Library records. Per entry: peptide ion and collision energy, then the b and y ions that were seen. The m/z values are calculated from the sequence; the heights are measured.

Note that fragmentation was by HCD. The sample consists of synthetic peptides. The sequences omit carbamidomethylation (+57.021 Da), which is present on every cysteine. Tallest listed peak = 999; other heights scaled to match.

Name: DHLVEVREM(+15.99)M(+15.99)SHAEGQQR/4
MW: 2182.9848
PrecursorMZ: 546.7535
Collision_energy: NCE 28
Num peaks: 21
175.119 50 y1
253.093 731 b2
303.178 18 y2
344.672 32 y6++
366.177 247 b3
413.202 39 y7++
465.246 49 b4
488.258 161 y4
489.754 24 b8++
499.559 103 b12+++
523.238 56 b13+++
530.909 490 y13+++
566.252 48 b14+++
573.923 93 y14+++
585.259 18 b15+++
594.288 140 b5
606.946 457 y15+++
617.300 214 y5
644.640 999 y16+++
688.337 191 y6
860.380 19 y14++

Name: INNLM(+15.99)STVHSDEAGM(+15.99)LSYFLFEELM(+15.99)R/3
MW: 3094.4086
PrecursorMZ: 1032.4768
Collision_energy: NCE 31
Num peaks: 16
175.119 152 y1
228.134 535 b2
322.154 114 y2
342.177 563 b3
435.238 127 y3
455.261 105 b4
564.281 146 y4
693.324 552 y5
816.853 119 b15++
840.392 999 y6
953.476 886 y7
1100.544 820 y8
1228.563 150 b11
1263.608 461 y9
1350.640 427 y10
1357.605 123 b12

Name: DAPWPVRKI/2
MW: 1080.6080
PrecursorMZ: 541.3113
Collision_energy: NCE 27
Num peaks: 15
132.102 15 y1
187.071 47 b2
260.197 9 y2
306.713 13 y5++
399.753 39 y6++
416.298 12 y3
448.279 999 y7++
470.203 24 b4
475.764 5 b8++
483.798 123 y8++
515.366 20 y4
612.419 921 y5
798.498 135 y6
822.426 8 b7
895.551 143 y7

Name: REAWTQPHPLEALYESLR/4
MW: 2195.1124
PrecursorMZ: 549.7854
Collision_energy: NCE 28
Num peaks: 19
175.119 59 y1
288.203 32 y2
334.174 112 y5++
357.188 5 b3
375.235 239 y3
390.716 10 y6++
503.746 34 b8++
504.278 428 y4
552.273 8 b9++
595.824 9 y10++
608.815 64 b10++
667.341 442 y5
673.336 366 b11++
708.855 999 b12++
765.397 419 b13++
772.374 30 b6
780.425 27 y6
846.928 41 b14++
1006.485 73 b8

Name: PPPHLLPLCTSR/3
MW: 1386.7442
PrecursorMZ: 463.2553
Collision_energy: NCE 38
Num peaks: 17
175.119 262 y1
195.113 84 b2
215.116 225 b4++
262.118 32 y4++
262.151 37 y2
271.658 220 b5++
328.200 41 b6++
363.199 99 y3
367.187 173 y6++
429.224 999 b4
523.229 566 y4
542.309 299 b5
636.313 379 y5
655.393 114 b6
733.366 907 y6
846.450 63 y7
959.534 63 y8

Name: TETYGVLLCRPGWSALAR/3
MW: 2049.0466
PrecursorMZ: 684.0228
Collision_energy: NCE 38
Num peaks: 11
175.119 639 y1
231.098 742 b2
332.145 126 b3
587.301 184 y10++
643.843 398 y11++
700.385 800 y12++
749.919 303 y13++
778.430 999 y14++
857.463 521 y8
859.962 562 y15++
910.485 551 y16++

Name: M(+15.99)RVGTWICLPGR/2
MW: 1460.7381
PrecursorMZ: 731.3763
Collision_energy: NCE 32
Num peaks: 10
175.119 739 y1
329.193 999 y3
442.277 331 y4
602.308 491 y5
657.859 551 y11++
715.392 567 y6
901.471 367 y7
1059.540 722 y9
1133.559 494 b9
1158.609 882 y10

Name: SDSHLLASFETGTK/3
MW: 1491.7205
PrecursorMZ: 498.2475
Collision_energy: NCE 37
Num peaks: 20
147.113 361 y1
203.066 96 b2
203.618 16 y4++
248.160 281 y2
270.624 33 b5++
305.182 512 y3
327.166 22 b6++
341.674 27 y6++
406.230 999 y4
427.157 745 b4
535.272 738 y5
540.241 987 b5
653.325 449 b6
682.341 359 y6
724.362 206 b7
769.373 378 y7
811.394 86 b8
840.410 187 y8
953.494 72 y9
1066.578 35 y10

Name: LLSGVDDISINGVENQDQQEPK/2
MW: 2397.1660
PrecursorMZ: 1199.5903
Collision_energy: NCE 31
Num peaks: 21
147.113 113 y1
227.175 247 b2
244.166 999 y2
314.207 198 b3
371.229 116 b4
373.208 71 y3
470.297 242 b5
501.267 124 y4
585.324 105 b6
629.325 381 y5
700.351 523 b7
744.352 286 y6
813.435 109 b8
872.411 259 y7
986.454 418 y8
1115.496 562 y9
1214.565 78 y10
1271.586 512 y11
1385.629 824 y12
1498.713 244 y13
1585.745 524 y14

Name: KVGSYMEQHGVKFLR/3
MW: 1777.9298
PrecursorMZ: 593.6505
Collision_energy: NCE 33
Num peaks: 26
175.119 957 y1
228.171 99 b2
285.192 24 b3
288.203 197 y2
360.232 58 y6++
428.761 240 y7++
435.271 175 y3
492.791 53 y8++
530.748 25 b9++
535.287 61 b5
557.312 104 y9++
559.258 87 b10++
563.366 226 y4
622.832 252 y10++
662.435 108 y5
666.328 38 b6
704.364 229 y11++
719.456 699 y6
747.880 145 y12++
776.390 999 y13++
825.925 485 y14++
856.515 346 y7
923.429 69 b8
984.574 174 y8
1113.616 128 y9
1244.657 54 y10

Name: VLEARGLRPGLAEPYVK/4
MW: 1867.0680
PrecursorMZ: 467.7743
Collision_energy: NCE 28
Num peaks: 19
147.113 83 y1
213.160 40 b2
246.181 24 y2
253.652 16 y4++
409.245 5 y3
411.919 493 b12+++
454.933 8 b13+++
487.271 10 y9++
506.297 44 y4
509.632 86 y14+++
525.314 5 b10++
552.646 637 y15+++
569.341 53 b5
581.856 14 b11++
590.340 999 y16+++
617.375 444 b12++
681.896 42 b13++
706.377 37 y6
811.954 57 b15++

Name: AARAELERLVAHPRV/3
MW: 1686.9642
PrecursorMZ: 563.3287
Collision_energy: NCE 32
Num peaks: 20
118.086 88 y1
143.081 110 b2
290.172 54 y5++
299.183 79 b3
339.706 70 y6++
371.240 240 y3
449.249 460 b8++
474.299 355 y8++
499.262 258 b5
505.791 51 b9++
508.299 172 y4
579.336 374 y5
590.844 81 b11++
595.362 440 y10++
659.373 999 b12++
659.883 752 y11++
678.405 176 y6
695.402 591 y12++
741.389 256 b7
791.489 231 y7